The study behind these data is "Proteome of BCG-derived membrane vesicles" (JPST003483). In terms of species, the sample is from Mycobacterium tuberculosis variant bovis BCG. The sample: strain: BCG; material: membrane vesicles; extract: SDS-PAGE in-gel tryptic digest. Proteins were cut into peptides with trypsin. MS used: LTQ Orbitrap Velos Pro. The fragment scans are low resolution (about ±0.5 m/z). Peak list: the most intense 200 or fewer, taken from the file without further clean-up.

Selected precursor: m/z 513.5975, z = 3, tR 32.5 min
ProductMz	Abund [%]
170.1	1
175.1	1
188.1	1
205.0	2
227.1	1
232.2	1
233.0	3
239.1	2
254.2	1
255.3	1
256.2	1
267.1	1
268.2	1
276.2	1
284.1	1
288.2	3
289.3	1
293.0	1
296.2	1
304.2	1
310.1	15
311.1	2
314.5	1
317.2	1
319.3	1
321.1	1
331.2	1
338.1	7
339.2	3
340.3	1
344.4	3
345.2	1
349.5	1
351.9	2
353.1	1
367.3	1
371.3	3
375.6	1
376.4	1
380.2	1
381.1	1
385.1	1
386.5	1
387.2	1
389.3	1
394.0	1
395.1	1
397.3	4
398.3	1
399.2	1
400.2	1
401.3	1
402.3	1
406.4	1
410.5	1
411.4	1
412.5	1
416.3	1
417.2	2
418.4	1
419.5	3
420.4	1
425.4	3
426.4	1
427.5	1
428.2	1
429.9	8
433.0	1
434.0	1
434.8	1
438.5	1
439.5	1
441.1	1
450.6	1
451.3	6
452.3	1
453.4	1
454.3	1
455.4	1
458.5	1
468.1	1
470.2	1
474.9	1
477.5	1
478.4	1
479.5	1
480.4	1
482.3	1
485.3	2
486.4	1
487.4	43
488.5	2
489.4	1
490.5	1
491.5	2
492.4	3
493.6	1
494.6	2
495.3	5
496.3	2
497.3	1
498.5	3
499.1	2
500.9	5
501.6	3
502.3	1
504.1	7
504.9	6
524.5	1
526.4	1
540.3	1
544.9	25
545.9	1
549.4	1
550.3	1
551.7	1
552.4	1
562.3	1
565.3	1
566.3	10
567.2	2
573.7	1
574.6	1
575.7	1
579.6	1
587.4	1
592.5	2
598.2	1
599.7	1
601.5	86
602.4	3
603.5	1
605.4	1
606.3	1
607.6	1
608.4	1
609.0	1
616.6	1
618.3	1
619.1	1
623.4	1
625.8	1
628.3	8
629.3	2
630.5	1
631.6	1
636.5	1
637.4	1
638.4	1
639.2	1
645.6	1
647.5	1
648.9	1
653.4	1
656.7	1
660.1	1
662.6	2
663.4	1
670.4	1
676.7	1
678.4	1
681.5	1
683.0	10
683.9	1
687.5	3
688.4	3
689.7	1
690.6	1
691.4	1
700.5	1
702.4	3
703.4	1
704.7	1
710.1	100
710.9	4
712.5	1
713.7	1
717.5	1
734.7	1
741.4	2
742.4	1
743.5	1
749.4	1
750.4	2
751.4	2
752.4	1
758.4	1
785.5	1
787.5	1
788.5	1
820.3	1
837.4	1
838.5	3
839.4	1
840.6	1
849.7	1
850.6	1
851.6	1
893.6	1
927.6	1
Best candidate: C[Propionamide]YLDDRPIFLGR - moderate
Observed mass: 1537.771 Da
Peak labels:
* 310.1 = a2
* 338.1 = b2
* 419.5 = b6(2+)
* 429.9 = y7(2+)
* 451.3 = b3
* 452.3 = b3+i
* 487.4 = y8(2+)
* 492.4 = y4
* 493.6 = y4+i
* 544.9 = y9(2+)
* 566.3 = b4
* 567.2 = b4+i
* 601.5 = y10(2+)
* 683.0 = y11(2+) or b11(2+)
* 702.4 = y6
* 703.4 = y6+i